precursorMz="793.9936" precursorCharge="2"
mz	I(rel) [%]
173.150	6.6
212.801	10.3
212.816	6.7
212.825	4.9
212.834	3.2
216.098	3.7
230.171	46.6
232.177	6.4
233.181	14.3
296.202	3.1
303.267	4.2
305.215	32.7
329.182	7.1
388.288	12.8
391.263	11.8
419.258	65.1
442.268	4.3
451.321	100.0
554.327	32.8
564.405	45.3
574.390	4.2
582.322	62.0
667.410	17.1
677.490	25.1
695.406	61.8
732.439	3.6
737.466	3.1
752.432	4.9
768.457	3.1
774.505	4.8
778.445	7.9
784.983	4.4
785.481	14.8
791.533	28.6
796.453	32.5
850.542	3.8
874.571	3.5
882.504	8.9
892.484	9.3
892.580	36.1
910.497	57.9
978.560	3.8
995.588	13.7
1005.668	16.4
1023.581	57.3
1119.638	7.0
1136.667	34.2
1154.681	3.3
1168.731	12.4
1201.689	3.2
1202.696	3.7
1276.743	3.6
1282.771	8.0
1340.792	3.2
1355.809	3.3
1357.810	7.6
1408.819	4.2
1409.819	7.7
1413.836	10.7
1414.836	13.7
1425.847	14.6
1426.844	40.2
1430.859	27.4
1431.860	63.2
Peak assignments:
216.098,internal TN
305.215,whole tag
329.182,internal LTN
391.263,a1
419.258,b1
442.268,internal LTNL
451.321,y1
554.327,a2
564.405,y2
582.322,b2
667.410,a3
677.490,y3
695.406,b3
768.457,a4
774.505,y4-NH3
778.445,b4-H2O
784.983,precursor-H2O^2
785.481,precursor-NH3^2
791.533,y4
796.453,b4
874.571,y5-H2O
882.504,a5
892.484,b5-H2O
892.580,y5
910.497,b5
995.588,a6
1005.668,y6
1023.581,b6
1119.638,b7-NH3
1136.667,b7
1168.731,y7
What it could be:
#1 (+304.21)-NYLTNLLK(+304.21) | 0.99
Modified residues: a TMTpro tag on the N-terminus and a TMTpro tag on K8 | Formula: C61[13C]14H125N13[15N]4O19 | Precursor error: +2.4 ppm | Intensity explained: 70% | Bonds covered: 7 of 7 | From protein: Cullin-1 (CUL1, Q13616) | Precursor neutral mass: 1585.973 Da | Stretches of unproven order: none

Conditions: The analysed material came from Homo sapiens. Conditions of this sample: material: cells; health: childhood B cell precursor acute lymphoblastic leukemia; extract: soluble protein after heat treatment; fraction: 56. Enzyme used for proteolysis: trypsin. MS instrument: Q Exactive HF | fragmentation: HCD.